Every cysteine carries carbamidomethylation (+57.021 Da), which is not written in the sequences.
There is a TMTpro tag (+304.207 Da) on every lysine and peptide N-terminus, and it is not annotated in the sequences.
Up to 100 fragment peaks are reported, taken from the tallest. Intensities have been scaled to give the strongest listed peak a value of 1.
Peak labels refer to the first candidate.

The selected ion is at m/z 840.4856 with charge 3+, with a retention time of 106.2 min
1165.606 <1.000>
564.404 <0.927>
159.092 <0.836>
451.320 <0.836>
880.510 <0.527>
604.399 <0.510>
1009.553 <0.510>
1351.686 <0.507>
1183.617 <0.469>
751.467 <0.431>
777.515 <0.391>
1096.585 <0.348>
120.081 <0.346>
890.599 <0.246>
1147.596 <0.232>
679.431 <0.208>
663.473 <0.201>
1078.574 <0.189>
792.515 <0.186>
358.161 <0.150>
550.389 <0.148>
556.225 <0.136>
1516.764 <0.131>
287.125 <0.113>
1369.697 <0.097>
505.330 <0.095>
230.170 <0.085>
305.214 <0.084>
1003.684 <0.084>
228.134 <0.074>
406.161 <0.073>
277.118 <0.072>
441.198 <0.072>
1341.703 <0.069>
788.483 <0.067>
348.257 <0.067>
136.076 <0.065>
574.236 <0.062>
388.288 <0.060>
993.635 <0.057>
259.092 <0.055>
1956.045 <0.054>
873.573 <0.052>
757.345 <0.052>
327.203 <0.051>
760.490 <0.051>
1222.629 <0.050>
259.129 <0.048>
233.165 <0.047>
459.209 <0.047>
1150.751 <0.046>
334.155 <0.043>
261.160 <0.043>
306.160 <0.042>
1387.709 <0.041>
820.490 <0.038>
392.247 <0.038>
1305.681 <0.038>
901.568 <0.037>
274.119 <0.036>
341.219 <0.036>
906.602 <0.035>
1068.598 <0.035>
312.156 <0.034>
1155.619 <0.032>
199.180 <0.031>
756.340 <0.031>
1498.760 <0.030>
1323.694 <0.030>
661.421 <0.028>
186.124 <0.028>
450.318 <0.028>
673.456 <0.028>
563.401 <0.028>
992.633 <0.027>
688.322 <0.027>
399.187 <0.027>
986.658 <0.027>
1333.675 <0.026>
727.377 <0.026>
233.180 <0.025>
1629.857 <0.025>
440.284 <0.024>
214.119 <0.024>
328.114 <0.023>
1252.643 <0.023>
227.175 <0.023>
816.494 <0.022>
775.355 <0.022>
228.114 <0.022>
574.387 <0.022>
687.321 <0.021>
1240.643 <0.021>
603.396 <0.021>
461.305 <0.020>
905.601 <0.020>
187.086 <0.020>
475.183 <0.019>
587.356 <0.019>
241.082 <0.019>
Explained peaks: y1 +K at 451.320; y2 +I at 564.404; y3 +V at 663.473; y4 +N at 777.515; y5 +I at 890.599; y6 +I at 1003.684; y7 +F at 1150.751; b1 +S at 392.247; b2 +L at 505.330; b3 +V at 604.399; b4 +F at 751.467; b5 +E at 880.510; b6 +E at 1009.553; b7 +S at 1096.585; b8 +S at 1183.617; b9 +W at 1369.697; b10 +F at 1516.764; b11 +I at 1629.857; b14 +INV at 1956.045; y4-NH3 at 760.490; y5-NH3 at 873.573; y6-NH3 at 986.658; b7-H2O at 1078.574; b8-H2O at 1165.606; b9-H2O at 1351.686; b10-H2O at 1498.760; a8 at 1155.619; a9 at 1341.703; int NV-CO at 186.124; int II-CO at 199.180; int NV at 214.119; int II at 227.175; int IN at 228.134; int FI-CO at 233.165; int EE-H2O at 241.082; int EE at 259.092; int FI at 261.160; int SW at 274.119; int FE at 277.118; int WF-CO at 306.160; int INV at 327.203; int WF at 334.155; int IIN at 341.219; int FEE at 406.161; int IINV at 440.284; imm(F) at 120.081; imm(W) at 159.092; whole tag at 305.214
Possible identities: {"SLVFEESSWFIINVIK": 0.99}
Modifications: only the fixed ones; Molecular formula: C108[13C]14H189N21[15N]4O31; Calculated mass: 2518.4332 Da; Mass error: +0.7 ppm; Explained intensity: 78%; Protein: Prenylcysteine oxidase 1 (Pcyox1, Q99ML5); Residues: 125-140; Protein's organism: Rattus norvegicus

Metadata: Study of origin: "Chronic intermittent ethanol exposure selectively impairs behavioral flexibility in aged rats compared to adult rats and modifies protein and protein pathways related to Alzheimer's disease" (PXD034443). Derived from Rattus norvegicus. Experimental condition: material: hippocampus; time: young adult (8 weeks old at start); tmt mix: ethanol gavage and water gavage rats; fraction: 18. The protease used was trypsin. Acquired on Q Exactive HF.